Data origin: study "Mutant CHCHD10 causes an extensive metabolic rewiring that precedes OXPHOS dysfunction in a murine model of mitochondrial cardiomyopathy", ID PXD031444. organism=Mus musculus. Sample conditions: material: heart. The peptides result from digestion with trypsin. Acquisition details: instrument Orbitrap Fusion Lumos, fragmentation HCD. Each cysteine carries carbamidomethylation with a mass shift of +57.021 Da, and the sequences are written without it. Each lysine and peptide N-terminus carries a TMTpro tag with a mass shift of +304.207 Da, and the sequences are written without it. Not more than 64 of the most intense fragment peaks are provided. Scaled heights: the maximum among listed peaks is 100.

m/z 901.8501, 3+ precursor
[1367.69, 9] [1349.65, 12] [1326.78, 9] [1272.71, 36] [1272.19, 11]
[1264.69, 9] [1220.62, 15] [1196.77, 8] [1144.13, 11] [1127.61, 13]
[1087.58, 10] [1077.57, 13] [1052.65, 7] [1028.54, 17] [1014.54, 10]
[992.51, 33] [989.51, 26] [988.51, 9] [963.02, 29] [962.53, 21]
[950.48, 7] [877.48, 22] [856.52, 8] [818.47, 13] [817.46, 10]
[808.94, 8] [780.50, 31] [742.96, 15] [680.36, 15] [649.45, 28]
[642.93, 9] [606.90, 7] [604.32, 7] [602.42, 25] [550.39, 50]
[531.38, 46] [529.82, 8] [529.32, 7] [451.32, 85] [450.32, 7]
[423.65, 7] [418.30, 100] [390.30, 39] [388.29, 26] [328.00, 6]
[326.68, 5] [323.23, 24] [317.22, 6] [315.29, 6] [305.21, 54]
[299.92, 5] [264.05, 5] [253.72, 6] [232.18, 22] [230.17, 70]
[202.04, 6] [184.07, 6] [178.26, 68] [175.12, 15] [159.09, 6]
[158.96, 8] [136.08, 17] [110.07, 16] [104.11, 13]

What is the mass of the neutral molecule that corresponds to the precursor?
2702.528 Da [(m/z − 1.00728) × 3].

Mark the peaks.
451.32 y_1 +K
550.39 y_2 +V
649.45 y_3 +V
780.50 y_4 +M
606.90 y_5(2+) +K
856.52 y_10(2+)
418.30 b_1 +I
531.38 b_2 +L
602.42 b_3 +A
877.48 b_5 +CD
992.51 b_6 +D
1220.62 b_8 +LD
1349.65 b_9 +E
962.53 b_12(2+) +AAK
1077.57 b_14(2+) +MV
1087.58 b_7-H2O
390.30 a_1
305.21 tag ion
963.02 b_12(2+) isotope

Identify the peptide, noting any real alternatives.
1. ILACDDLDEAAKMVVK (prob. 99%)